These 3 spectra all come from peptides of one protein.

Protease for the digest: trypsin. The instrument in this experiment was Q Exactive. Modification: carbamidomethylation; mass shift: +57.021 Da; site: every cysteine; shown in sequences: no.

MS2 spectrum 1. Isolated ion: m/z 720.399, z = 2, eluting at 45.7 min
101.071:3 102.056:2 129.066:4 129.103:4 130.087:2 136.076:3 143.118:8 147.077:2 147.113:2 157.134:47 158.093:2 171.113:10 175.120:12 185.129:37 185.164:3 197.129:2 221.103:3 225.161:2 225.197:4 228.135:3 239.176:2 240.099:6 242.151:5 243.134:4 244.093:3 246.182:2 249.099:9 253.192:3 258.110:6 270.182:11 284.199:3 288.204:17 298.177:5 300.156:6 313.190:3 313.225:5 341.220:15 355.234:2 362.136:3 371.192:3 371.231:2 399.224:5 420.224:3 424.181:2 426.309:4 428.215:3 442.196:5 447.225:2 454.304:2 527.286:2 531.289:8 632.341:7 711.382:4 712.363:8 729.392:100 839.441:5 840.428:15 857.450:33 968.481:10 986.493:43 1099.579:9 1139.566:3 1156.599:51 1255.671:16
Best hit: AIVGLEQPTGGEIR
How sure: 99%
Assigned peaks:
* 101.071 = imm(Q)
* 102.056 = imm(E)
* 143.118 = internal GL-28
* 157.134 = a2
* 158.093 = y1-17
* 171.113 = internal GL
* 175.120 = y1
* 185.129 = b2
* 240.099 = internal EQ-18
* 243.134 = internal LE
* 244.093 = internal GGE
* 258.110 = internal EQ
* 270.182 = internal IVG
* 284.199 = b3
* 288.204 = y2
* 300.156 = internal GLE
* 313.225 = a4
* 341.220 = b4
* 371.192 = internal LEQ
* 399.224 = internal VGLE
* 420.224 = y8-18^2
* 426.309 = a5
* 428.215 = internal GLEQ
* 442.196 = internal PTGGE
* 454.304 = b5
* 531.289 = y5
* 632.341 = y6
* 712.363 = y7-17
* 729.392 = y7
* 839.441 = y8-18
* 840.428 = y8-17
* 857.450 = y8
* 968.481 = y9-18
* 986.493 = y9
* 1099.579 = y10
* 1139.566 = y11-17
* 1156.599 = y11
* 1255.671 = y12

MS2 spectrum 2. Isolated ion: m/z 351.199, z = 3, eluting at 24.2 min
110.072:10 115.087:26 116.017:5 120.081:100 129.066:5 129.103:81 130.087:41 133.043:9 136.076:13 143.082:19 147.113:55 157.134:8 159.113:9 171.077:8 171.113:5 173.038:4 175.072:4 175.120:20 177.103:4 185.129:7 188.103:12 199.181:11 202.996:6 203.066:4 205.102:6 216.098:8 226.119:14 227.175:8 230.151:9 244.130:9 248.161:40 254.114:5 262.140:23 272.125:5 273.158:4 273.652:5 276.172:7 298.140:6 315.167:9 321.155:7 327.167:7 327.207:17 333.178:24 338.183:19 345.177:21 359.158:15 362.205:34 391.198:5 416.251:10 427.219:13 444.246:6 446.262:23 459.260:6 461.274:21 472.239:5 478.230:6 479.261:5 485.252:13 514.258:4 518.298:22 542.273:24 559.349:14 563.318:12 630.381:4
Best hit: FKDSLVNTK
How sure: 99%
Assigned peaks:
* 120.081 = imm(F)
* 129.103 = y1-18
* 130.087 = y1-17
* 147.113 = y1
* 230.151 = y2-18
* 248.161 = y2
* 276.172 = b2
* 315.167 = internal VNT
* 345.177 = y3-17
* 362.205 = y3
* 391.198 = b3
* 444.246 = y4-17
* 461.274 = y4
* 478.230 = b4

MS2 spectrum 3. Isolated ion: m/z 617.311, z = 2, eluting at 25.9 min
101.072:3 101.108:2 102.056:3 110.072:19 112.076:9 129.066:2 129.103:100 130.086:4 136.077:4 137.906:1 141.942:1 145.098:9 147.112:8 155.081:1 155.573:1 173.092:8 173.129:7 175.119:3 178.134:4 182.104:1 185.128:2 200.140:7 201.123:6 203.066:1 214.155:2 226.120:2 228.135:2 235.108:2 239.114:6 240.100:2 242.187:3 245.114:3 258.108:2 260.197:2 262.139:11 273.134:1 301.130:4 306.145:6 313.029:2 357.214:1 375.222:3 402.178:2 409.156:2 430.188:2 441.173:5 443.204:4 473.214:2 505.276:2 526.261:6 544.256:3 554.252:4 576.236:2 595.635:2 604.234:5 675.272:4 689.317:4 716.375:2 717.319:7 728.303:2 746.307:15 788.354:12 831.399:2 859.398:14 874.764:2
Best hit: ISDTHYAALKD
How sure: 98%
Assigned peaks:
* 101.108 = imm(K)
* 110.072 = imm(H)
* 136.077 = imm(Y)
* 173.129 = a2
* 201.123 = b2
* 245.114 = y2-17
* 262.139 = y2
* 306.145 = internal YAA
* 357.214 = y3-18
* 375.222 = y3
* 402.178 = internal THY
* 441.173 = internal SDTH
* 443.204 = internal HYAA
* 473.214 = internal THYA
* 526.261 = a5
* 554.252 = b5
* 717.319 = b6
* 788.354 = b7
* 831.399 = a8
* 859.398 = b8

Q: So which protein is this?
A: ABC transporter domain-containing protein (HMPREF9195_01698, A0AA87NQH4, Treponema medium).

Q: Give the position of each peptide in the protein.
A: AIVGLEQPTGGEIR (59-72), FKDSLVNTK (73-81), ISDTHYAALKD (299-309).

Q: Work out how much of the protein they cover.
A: The peptides cover 34 of the 309 residues, i.e. 11%.